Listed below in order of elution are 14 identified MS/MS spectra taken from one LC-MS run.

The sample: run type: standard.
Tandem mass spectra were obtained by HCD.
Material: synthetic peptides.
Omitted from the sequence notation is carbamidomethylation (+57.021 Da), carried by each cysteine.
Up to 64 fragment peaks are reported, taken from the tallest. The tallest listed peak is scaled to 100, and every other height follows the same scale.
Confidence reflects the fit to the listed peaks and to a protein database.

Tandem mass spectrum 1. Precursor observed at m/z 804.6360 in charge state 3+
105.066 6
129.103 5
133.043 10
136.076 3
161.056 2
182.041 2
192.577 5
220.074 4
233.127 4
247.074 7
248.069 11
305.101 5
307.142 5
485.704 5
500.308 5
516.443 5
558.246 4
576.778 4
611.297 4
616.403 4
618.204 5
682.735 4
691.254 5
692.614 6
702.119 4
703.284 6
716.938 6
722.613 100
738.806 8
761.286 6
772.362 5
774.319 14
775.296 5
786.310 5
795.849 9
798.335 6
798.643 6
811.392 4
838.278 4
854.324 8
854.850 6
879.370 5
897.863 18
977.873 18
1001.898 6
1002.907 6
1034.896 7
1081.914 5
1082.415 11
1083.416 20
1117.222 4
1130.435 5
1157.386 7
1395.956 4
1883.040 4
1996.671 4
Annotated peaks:
- 307.14: y2 +CK
- 485.70: y8²⁺
- 703.28: y13²⁺
- 738.81: y14²⁺ +A
- 774.32: y15²⁺ +A
- 854.32: y16²⁺ +C
- 897.86: y17²⁺ +S
- 977.87: y18²⁺ +C
- 1034.90: y19²⁺ +N
- 1083.42: y20²⁺ +P
- 722.61: y20³⁺
- 247.07: b2 +MD
- 618.20: b5 +PNC
- 129.10: y1-H2O
- 798.64: precursor-H2O³⁺
- 133.04: immonium C(cam)
- 136.08: immonium Y
Assignment: MDPNCSCAAGGSYACAGSCKCK, 0.90

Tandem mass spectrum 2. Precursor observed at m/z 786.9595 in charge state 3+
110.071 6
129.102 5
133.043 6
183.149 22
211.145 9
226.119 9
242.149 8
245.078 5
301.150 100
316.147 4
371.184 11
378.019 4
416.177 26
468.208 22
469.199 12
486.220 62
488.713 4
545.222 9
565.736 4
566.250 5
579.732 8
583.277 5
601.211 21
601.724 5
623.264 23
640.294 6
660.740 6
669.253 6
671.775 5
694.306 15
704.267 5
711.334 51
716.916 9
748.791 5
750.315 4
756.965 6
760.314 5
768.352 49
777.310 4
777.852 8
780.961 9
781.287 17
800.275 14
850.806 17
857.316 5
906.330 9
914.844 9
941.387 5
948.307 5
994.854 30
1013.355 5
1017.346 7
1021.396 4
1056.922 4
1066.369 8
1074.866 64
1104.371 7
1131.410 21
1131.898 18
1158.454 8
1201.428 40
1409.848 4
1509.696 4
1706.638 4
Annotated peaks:
- 669.25: y5
- 800.28: y6 +M
- 857.32: y7 +G
- 1017.35: y8 +C
- 1104.37: y9 +S
- 1201.43: y10 +P
- 601.21: y10²⁺
- 850.81: y14²⁺
- 914.84: y15²⁺ +Q
- 994.85: y16²⁺ +C
- 1074.87: y17²⁺ +C
- 716.92: y17³⁺
- 1131.41: y18²⁺ +L
- 211.15: b2 +PL
- 760.31: b6
- 1021.40: b8 +TC
- 1158.45: b9 +H
- 579.73: b9²⁺
- 671.78: b11²⁺ +PS
- 660.74: y11-H2O²⁺
- 906.33: y15-NH3²⁺
- 1066.37: y17-NH3²⁺
- 183.15: a2
- 780.96: precursor-H2O³⁺
- 781.29: precursor-NH3³⁺
- 110.07: immonium H
- 133.04: immonium C(cam)
Assignment: PLCCQTTCHPSCGMSSCCR, 0.99

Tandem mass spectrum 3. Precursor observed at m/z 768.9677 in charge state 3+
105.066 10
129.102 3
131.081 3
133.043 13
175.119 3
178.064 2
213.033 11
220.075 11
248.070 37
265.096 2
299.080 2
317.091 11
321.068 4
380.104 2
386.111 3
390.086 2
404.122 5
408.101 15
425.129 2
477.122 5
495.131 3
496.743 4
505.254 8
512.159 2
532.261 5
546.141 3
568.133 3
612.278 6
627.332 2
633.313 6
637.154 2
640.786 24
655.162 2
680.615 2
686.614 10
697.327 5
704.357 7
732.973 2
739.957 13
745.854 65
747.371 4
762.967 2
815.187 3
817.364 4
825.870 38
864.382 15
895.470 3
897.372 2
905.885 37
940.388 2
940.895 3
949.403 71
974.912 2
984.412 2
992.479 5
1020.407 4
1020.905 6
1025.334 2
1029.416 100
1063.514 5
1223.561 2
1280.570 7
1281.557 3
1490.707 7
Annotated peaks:
- 175.12: y1 +R
- 505.25: y4 +GCI
- 633.31: y5 +Q
- 704.36: y6 +A
- 864.38: y7 +C
- 992.48: y8 +K
- 496.74: y8²⁺
- 1063.51: y9 +A
- 532.26: y9²⁺
- 612.28: y10²⁺ +C
- 1280.57: y11 +G
- 640.79: y11²⁺
- 697.33: y12²⁺ +L
- 1490.71: y13 +P
- 745.85: y13²⁺
- 825.87: y14²⁺ +C
- 905.89: y15²⁺ +C
- 949.40: y16²⁺ +S
- 1029.42: y17²⁺ +C
- 686.61: y17³⁺
- 739.96: y18³⁺ +C
- 248.07: b2 +SC
- 408.10: b3 +C
- 495.13: b4 +S
- 655.16: b5 +C
- 815.19: b6 +C
- 1025.33: b8 +PL
- 817.36: y14-NH3²⁺
- 897.37: y15-NH3²⁺
- 940.39: y16-H2O²⁺
- 940.90: y16-NH3²⁺
- 1020.41: y17-H2O²⁺
- 1020.91: y17-NH3²⁺
- 390.09: b3-H2O
- 477.12: b4-H2O
- 637.15: b5-H2O
- 220.08: a2
- 380.10: a3
- 762.97: precursor-H2O³⁺
- 321.07: int. CC
- 568.13: int. CCSC
- 627.33: int. PLGCAK
- 133.04: immonium C(cam)
Assignment: SCCSCCPLGCAKCAQGCIR, 0.99

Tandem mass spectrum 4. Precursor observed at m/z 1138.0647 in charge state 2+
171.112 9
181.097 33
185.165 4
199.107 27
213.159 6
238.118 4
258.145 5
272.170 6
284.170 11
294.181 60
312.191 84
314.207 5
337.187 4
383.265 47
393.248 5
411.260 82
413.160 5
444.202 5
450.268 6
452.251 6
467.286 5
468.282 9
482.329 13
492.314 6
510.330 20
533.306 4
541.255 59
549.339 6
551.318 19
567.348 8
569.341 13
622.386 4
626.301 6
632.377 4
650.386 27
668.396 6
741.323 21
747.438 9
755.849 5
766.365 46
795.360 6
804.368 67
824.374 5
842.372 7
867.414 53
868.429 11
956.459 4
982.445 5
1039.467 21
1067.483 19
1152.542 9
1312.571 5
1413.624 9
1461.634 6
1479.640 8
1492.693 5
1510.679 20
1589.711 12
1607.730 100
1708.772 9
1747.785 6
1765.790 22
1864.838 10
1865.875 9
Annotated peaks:
- 284.17: y2 +HK
- 444.20: y3 +C
- 541.26: y4 +P
- 766.37: y6 +PQ
- 867.41: y7 +T
- 982.45: y8 +D
- 1039.47: y9 +G
- 1152.54: y10 +L
- 1312.57: y11 +C
- 1413.62: y12 +T
- 1510.68: y13 +P
- 755.85: y13²⁺
- 1607.73: y14 +P
- 804.37: y14²⁺
- 1708.77: y15 +T
- 1765.79: y16 +G
- 199.11: b2 +PT
- 312.19: b3 +L
- 411.26: b4 +V
- 510.33: b5 +V
- 567.35: b6 +G
- 668.40: b7 +T
- 1589.71: y14-H2O
- 795.36: y14-H2O²⁺
- 1747.79: y16-H2O
- 181.10: b2-H2O
- 294.18: b3-H2O
- 393.25: b4-H2O
- 492.31: b5-H2O
- 549.34: b6-H2O
- 650.39: b7-H2O
- 747.44: b8-H2O
- 171.11: a2
- 383.27: a4
- 482.33: a5
- 185.17: int. LV-CO
- 213.16: int. LV
- 258.15: int. VGT
- 314.21: int. TLV
Assignment: PTLVVGTPPTCLGDTPQPCHK, 0.99

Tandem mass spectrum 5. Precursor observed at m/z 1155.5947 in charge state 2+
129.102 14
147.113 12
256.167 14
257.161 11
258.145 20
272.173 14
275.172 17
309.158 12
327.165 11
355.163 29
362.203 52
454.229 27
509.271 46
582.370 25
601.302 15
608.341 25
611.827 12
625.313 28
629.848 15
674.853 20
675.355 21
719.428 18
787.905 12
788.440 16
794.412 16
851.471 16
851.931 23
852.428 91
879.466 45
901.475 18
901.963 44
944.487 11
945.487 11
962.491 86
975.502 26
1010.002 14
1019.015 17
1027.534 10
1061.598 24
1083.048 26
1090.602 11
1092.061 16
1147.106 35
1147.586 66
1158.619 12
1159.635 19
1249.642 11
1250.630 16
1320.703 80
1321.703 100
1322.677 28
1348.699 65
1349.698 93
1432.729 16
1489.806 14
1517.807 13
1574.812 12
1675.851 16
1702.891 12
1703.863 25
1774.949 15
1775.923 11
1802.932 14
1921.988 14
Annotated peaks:
- 147.11: y1 +K
- 275.17: y2 +Q
- 362.20: y3 +S
- 509.27: y4 +F
- 608.34: y5 +V
- 794.41: y7 +GE
- 962.49: y9 +PA
- 256.17: b3 +AAL
- 582.37: b6 +LGR
- 719.43: b7 +H
- 879.47: b8 +C
- 1249.64: b11 +PLC
- 625.31: b11²⁺
- 1348.70: b12 +V
- 674.85: b12²⁺
- 851.93: b16²⁺
- 901.48: b17²⁺ +V
- 129.10: y1-H2O
- 257.16: y2-H2O
- 258.15: y2-NH3
- 944.49: y9-H2O
- 1019.02: y18-H2O²⁺
- 1010.00: b19-NH3²⁺
- 851.47: a8
- 1320.70: a12
- 355.16: int. PAGE
- 454.23: int. PAGEV
- 601.30: int. PAGEVF
- 675.36: b12²⁺ M+1
- 945.49: y9-H2O M+1
- 1321.70: a12 M+1
- 1349.70: b12 M+1
Assignment: AALLGRHCPLCVPAGEVFSQK, 0.99

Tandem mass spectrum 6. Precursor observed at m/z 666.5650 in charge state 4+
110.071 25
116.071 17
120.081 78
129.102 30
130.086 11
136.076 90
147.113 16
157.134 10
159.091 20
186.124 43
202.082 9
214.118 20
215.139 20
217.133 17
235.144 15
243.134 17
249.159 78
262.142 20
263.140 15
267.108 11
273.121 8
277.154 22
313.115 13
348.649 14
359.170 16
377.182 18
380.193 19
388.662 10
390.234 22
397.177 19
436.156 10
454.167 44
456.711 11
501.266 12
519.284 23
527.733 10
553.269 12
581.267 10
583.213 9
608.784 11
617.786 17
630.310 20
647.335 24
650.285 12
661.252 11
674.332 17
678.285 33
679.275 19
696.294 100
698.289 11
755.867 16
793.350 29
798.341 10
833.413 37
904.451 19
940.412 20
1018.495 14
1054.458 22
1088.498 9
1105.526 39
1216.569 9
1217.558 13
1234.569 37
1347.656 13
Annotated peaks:
- 147.11: y1 +K
- 262.14: y2 +D
- 390.23: y3 +K
- 647.34: y5 +QE
- 833.41: y6 +W
- 904.45: y7 +A
- 1018.50: y8 +N
- 1105.53: y9 +S
- 553.27: y9²⁺
- 1234.57: y10 +E
- 617.79: y10²⁺
- 1347.66: y11 +I
- 674.33: y11²⁺
- 755.87: y12²⁺ +Y
- 243.13: b2 +LE
- 380.19: b3 +H
- 581.27: b5 +SN
- 696.29: b6 +D
- 348.65: b6²⁺
- 793.35: b7 +P
- 397.18: b7²⁺
- 940.41: b8 +F
- 1054.46: b9 +N
- 527.73: b9²⁺
- 129.10: y1-H2O
- 130.09: y1-NH3
- 501.27: y4-H2O
- 630.31: y5-NH3
- 1088.50: y9-NH3
- 1216.57: y10-H2O
- 608.78: y10-H2O²⁺
- 678.29: b6-H2O
- 679.28: b6-NH3
- 388.66: b7-NH3²⁺
- 650.29: b11-NH3²⁺
- 215.14: a2
- 186.12: int. NV-CO
- 202.08: int. SN
- 214.12: int. NV
- 235.14: int. VY-CO
- 249.16: int. YI-CO
- 263.14: int. VY
- 267.11: int. EH
- 273.12: int. SNA
- 277.15: int. YI
- 359.17: int. PFN
- 377.18: int. NVY
- 454.17: int. HSND
- 110.07: immonium H
- 120.08: immonium F
- 136.08: immonium Y
- 159.09: immonium W
Assignment: LEHSNDPFNVYIESNAWQEKDK, 0.99

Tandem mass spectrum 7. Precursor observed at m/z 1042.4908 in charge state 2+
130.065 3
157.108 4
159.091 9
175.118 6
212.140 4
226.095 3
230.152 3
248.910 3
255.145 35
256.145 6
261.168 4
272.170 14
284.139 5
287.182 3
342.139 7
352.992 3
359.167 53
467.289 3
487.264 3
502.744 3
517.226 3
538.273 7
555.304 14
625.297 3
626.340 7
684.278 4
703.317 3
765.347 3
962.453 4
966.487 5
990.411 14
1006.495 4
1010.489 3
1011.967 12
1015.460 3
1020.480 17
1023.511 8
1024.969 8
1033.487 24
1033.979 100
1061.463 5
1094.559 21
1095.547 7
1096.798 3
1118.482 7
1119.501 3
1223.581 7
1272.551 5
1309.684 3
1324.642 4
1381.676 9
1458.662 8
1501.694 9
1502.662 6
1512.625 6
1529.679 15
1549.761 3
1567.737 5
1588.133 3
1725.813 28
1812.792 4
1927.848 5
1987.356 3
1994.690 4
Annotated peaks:
- 175.12: y1 +R
- 272.17: y2 +P
- 555.30: y4 +PW
- 626.34: y5 +A
- 966.49: y8 +PGW
- 1023.51: y9 +G
- 1094.56: y10 +A
- 1223.58: y11 +E
- 1324.64: y12 +T
- 1381.68: y13 +G
- 1567.74: y14 +W
- 1725.81: y16 +GT
- 1927.85: y18 +SD
- 359.17: b3 +RSD
- 703.32: b6 +GTW
- 990.41: b9 +GTE
- 1061.46: b10 +A
- 1118.48: b11 +G
- 1272.55: b13 +PG
- 1458.66: b14 +W
- 1529.68: b15 +A
- 765.35: b15²⁺
- 1812.79: b17 +PW
- 157.11: y1-H2O
- 255.15: y2-NH3
- 538.27: y4-NH3
- 1006.50: y9-NH3
- 1549.76: y14-H2O
- 342.14: b3-NH3
- 1512.63: b15-NH3
- 1033.49: precursor-H2O²⁺
- 1033.98: precursor-NH3²⁺
- 256.15: int. PW-CO
- 284.14: int. PW
- 159.09: immonium W
Assignment: RSDGTWGTEAGPGWAPWPR, 0.99

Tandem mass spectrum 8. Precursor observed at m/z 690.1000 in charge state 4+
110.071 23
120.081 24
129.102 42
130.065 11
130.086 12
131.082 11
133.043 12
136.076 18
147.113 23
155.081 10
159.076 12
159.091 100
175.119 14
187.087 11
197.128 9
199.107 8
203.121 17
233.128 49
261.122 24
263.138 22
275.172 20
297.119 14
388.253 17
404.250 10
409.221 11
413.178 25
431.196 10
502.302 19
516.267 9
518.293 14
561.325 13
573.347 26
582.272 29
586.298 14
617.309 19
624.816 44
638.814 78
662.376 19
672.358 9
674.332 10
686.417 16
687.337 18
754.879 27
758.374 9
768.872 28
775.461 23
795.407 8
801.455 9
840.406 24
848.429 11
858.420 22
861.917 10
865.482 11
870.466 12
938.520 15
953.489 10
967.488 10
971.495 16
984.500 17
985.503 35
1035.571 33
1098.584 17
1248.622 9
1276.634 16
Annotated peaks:
- 147.11: y1 +K
- 561.33: y5
- 662.38: y6 +T
- 775.46: y7 +L
- 938.52: y8 +Y
- 1035.57: y9 +P
- 518.29: y9²⁺
- 795.41: b7
- 582.27: b11²⁺
- 1276.63: b12 +L
- 638.81: b12²⁺
- 687.34: b13²⁺ +P
- 768.87: b14²⁺ +Y
- 861.92: b15²⁺ +W
- 129.10: y1-H2O
- 130.09: y1-NH3
- 203.12: a2
- 1248.62: a12
- 110.07: immonium H
- 136.08: immonium Y
- 159.09: immonium W
Assignment: MVAAEHRHSSGLPYWPYLTAETLK, 0.90

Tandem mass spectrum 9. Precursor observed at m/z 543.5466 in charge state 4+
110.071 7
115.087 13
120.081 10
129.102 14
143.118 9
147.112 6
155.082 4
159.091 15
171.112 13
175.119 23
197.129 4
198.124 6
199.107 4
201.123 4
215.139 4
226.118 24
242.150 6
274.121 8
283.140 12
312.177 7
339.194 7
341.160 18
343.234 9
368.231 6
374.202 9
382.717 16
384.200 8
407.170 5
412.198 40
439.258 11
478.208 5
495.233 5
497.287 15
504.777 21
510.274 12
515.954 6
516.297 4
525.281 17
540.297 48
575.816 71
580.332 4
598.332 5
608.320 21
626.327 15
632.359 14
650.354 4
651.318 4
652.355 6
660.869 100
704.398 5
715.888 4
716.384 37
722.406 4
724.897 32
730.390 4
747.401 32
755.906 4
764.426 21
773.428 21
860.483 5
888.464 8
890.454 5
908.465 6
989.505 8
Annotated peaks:
- 175.12: y1 +R
- 312.18: y2 +H
- 764.43: y6
- 382.72: y6²⁺
- 439.26: y7²⁺ +L
- 504.78: y8²⁺ +M
- 540.30: y9²⁺ +A
- 575.82: y10²⁺ +A
- 632.36: y11²⁺ +L
- 660.87: y12²⁺ +G
- 724.90: y13²⁺ +Q
- 773.43: y14²⁺ +P
- 515.95: y14³⁺
- 155.08: b2 +PG
- 341.16: b3 +W
- 412.20: b4 +A
- 525.28: b5 +L
- 626.33: b6 +T
- 908.47: b9 +PQG
- 747.40: y6-NH3
- 374.20: y6-NH3²⁺
- 860.48: y7-NH3
- 652.36: y12-NH3²⁺
- 716.38: y13-NH3²⁺
- 608.32: b6-H2O
- 890.45: b9-H2O
- 384.20: a4
- 497.29: a5
- 598.33: a6
- 143.12: int. GL-CO
- 171.11: int. GL
- 197.13: int. LT-H2O
- 198.12: int. PQ-CO
- 199.11: int. TP
- 215.14: int. LT
- 226.12: int. PQ
- 242.15: int. GLA
- 274.12: int. AAM
- 283.14: int. PQG
- 110.07: immonium H
- 159.09: immonium W
Assignment: PGWALTPQGLAAMLPAQRHR, 0.99

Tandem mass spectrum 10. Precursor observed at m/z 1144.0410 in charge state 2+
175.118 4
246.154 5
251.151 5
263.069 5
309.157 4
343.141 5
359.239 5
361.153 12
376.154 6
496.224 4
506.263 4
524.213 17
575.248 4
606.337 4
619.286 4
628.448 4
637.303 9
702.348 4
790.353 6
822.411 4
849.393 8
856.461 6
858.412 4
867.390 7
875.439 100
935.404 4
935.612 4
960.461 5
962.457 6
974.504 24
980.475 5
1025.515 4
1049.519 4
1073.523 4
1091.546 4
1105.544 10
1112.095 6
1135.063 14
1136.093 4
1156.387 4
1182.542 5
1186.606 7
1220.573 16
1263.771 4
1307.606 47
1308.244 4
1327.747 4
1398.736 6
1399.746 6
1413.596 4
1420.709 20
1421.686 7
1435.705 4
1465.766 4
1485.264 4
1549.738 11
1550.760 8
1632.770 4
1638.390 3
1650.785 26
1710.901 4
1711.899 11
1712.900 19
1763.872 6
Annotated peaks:
- 175.12: y1 +R
- 246.15: y2 +A
- 359.24: y3 +L
- 875.44: y8
- 974.50: y9 +V
- 1105.54: y10 +M
- 1220.57: y11 +D
- 1307.61: y12 +S
- 1420.71: y13 +L
- 1549.74: y14 +E
- 1650.79: y15 +T
- 1763.87: y16 +I
- 361.15: b3 +MTQ
- 524.21: b4 +Y
- 637.30: b5 +I
- 867.39: b7 +TE
- 980.48: b8 +L
- 1182.54: b10 +SD
- 858.41: y8-NH3
- 702.35: y13-NH3²⁺
- 1632.77: y15-H2O
- 343.14: b3-H2O
- 619.29: b5-H2O
- 849.39: b7-H2O
- 962.46: b8-H2O
- 496.22: a4
- 506.26: int. TQYI
Assignment: MTQYITELSDMVPTCSALAR, 0.99

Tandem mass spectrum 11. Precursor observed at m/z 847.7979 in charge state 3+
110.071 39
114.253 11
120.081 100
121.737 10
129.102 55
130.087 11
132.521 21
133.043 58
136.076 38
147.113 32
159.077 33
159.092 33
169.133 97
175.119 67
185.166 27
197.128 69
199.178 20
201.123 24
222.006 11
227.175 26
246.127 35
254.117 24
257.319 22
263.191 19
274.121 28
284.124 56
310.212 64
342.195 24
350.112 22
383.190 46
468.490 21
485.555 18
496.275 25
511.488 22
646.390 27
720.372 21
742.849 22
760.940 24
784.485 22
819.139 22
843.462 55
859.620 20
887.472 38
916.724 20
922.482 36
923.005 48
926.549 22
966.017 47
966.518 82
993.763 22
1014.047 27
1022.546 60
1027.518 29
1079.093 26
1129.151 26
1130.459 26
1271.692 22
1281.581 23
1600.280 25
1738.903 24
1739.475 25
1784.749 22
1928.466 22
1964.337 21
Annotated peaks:
- 175.12: y1 +R
- 922.48: y16²⁺
- 966.02: y17²⁺ +S
- 1022.55: y18²⁺ +I
- 1079.09: y19²⁺ +I
- 159.08: b2 +AS
- 1014.05: y18-NH3²⁺
- 120.08: immonium F
- 136.08: immonium Y
- 966.52: y17²⁺ M+1
Assignment: ASPEIISGRMTTALILYSAIFMR, 0.90

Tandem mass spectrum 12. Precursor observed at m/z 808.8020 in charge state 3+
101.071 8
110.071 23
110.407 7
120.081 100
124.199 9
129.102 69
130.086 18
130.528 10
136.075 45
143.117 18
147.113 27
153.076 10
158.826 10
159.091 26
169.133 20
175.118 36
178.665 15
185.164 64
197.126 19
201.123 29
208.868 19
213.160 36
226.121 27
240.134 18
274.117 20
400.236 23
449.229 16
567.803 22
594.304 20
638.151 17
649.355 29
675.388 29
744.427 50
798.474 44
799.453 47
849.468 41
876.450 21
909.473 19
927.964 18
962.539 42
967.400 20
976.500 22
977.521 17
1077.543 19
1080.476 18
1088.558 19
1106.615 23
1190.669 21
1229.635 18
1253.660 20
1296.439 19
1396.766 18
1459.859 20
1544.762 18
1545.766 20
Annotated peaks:
- 147.11: y1 +K
- 449.23: y4 +TNS
- 649.36: y6 +SI
- 849.47: y8 +SL
- 962.54: y9 +L
- 1190.67: y11 +DI
- 1459.86: y14 +GVI
- 1106.62: y21²⁺
- 213.16: b2 +LV
- 675.39: b13²⁺
- 129.10: y1-H2O
- 130.09: y1-NH3
- 744.43: y7-H2O
- 185.16: a2
- 110.07: immonium H
Assignment: LVATAMKLHGVIDILSLSITNSK, 0.90

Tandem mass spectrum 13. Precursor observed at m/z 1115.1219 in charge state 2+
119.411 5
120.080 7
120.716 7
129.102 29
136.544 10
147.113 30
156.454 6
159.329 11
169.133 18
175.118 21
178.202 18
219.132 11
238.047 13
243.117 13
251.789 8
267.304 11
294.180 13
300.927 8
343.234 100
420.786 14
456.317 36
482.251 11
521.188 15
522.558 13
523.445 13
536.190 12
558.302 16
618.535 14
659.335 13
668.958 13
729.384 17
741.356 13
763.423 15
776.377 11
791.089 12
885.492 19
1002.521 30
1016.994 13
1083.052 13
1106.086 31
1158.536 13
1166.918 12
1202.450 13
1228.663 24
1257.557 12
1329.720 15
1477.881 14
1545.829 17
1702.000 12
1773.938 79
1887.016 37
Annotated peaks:
- 147.11: y1 +K
- 343.23: y3 +PV
- 456.32: y4 +L
- 1002.52: b9
- 558.30: b10²⁺ +L
- 1228.66: b11 +L
- 1329.72: b12 +T
- 1545.83: b14 +SE
- 1773.94: b16 +ID
- 1887.02: b17 +L
- 129.10: y1-H2O
- 120.08: immonium F
Assignment: APRGFSCLLLLTSEIDLPVK, 0.90

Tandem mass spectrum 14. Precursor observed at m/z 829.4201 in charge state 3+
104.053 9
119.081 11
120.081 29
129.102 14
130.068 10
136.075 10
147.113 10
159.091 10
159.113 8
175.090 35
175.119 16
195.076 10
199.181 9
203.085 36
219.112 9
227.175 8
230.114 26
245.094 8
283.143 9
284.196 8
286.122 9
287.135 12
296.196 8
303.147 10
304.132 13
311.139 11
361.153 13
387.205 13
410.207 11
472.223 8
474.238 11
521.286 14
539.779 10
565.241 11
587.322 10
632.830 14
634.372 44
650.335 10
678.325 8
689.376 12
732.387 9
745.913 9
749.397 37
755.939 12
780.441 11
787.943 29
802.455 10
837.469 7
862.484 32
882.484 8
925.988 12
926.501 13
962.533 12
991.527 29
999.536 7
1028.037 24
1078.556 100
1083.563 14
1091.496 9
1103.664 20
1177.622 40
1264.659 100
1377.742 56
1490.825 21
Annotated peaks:
- 175.12: y1 +R
- 521.29: y4 +SMK
- 634.37: y5 +L
- 749.40: y6 +D
- 862.48: y7 +I
- 991.53: y8 +E
- 1078.56: y9 +S
- 539.78: y9²⁺
- 1177.62: y10 +V
- 1264.66: y11 +S
- 632.83: y11²⁺
- 1377.74: y12 +L
- 689.38: y12²⁺
- 1490.83: y13 +L
- 745.91: y13²⁺
- 802.46: y14²⁺ +L
- 882.48: y15²⁺ +C
- 925.99: y16²⁺ +S
- 999.54: y17²⁺ +F
- 1028.04: y18²⁺ +G
- 203.09: b2 +MA
- 304.13: b3 +T
- 1083.56: y19-NH3²⁺
- 286.12: b3-H2O
- 1091.50: b10-H2O
- 175.09: a2
- 199.18: int. LL-CO
- 227.18: int. LL
- 230.11: int. TQ
- 287.14: int. TQG
- 361.15: int. SCL
- 387.21: int. CLL
- 474.24: int. SCLL
- 104.05: immonium M
- 120.08: immonium F
Assignment: MATQGFSCLLLSVSEIDLSMKR, 0.99